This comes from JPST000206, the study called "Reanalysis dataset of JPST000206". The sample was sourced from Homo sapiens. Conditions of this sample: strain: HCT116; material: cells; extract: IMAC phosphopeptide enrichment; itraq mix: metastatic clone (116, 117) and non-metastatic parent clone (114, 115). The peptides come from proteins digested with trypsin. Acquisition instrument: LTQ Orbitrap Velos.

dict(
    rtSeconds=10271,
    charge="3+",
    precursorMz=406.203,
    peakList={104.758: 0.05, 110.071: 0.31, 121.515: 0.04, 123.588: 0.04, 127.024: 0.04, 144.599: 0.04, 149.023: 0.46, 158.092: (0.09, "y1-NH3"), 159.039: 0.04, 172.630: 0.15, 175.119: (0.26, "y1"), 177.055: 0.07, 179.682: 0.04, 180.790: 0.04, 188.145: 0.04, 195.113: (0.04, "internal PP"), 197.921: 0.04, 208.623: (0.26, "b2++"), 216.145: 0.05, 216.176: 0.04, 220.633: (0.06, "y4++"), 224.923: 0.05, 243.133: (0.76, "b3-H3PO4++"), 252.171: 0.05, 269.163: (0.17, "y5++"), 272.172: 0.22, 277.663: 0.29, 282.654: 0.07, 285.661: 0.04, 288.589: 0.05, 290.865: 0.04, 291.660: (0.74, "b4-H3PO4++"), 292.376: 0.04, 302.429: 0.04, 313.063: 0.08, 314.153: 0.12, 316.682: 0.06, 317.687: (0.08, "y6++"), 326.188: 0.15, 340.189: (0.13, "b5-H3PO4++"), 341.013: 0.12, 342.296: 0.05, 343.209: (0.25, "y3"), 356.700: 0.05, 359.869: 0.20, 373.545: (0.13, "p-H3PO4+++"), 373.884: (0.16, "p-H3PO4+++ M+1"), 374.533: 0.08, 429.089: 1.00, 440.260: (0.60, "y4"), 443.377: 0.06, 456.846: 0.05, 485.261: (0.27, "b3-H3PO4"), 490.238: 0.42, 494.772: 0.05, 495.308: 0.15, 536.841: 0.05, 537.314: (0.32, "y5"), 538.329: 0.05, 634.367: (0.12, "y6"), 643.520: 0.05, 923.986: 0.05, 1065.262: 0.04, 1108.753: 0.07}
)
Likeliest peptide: [iTRAQ4plex]-RDS[Phospho]PPPPAR
Confidence in the match: 99%
Calculated monoisotopic mass: 1215.5883 Da; Share of listed intensity explained: 46%; Bonds covered: 6 of 8; From protein: Serine/threonine-protein kinase PAK 4 (PAK4, O96013); Species: Homo sapiens